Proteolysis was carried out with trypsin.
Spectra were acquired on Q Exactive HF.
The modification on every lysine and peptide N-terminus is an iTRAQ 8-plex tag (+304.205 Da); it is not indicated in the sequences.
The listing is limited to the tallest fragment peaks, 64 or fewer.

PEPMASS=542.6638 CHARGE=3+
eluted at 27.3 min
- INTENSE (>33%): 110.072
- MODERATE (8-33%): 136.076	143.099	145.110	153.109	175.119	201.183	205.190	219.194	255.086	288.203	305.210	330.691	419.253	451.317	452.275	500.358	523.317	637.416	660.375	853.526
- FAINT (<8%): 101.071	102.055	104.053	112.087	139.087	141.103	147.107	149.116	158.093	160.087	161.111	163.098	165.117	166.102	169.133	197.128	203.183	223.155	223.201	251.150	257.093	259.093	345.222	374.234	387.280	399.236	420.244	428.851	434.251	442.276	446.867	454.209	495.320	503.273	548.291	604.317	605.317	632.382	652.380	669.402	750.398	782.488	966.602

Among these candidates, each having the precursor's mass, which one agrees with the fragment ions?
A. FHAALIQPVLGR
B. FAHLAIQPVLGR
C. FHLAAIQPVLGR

Selected: B, FAHLAIQPVLGR. Tally of matched b and y ions: 8 for A, 10 for B and 6 for C.

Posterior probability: 98%
Fragment assignments: 101.071 -> Q immonium, 110.072 -> H immonium, 112.087 -> R-NH3 immonium, 158.093 -> y1-NH3, 169.133 -> int(PV-CO), 175.119 -> y1, 197.128 -> int(PV), 223.155 -> int(HL-CO), 251.150 -> int(HL), 305.210 -> tag ion, 330.691 -> b3++, 345.222 -> y3, 452.275 -> b1, 495.320 -> a2, 523.317 -> b2, 632.382 -> a3, 652.380 -> y6-NH3, 660.375 -> b3, 669.402 -> y6, 782.488 -> y7, 853.526 -> y8, 966.602 -> y9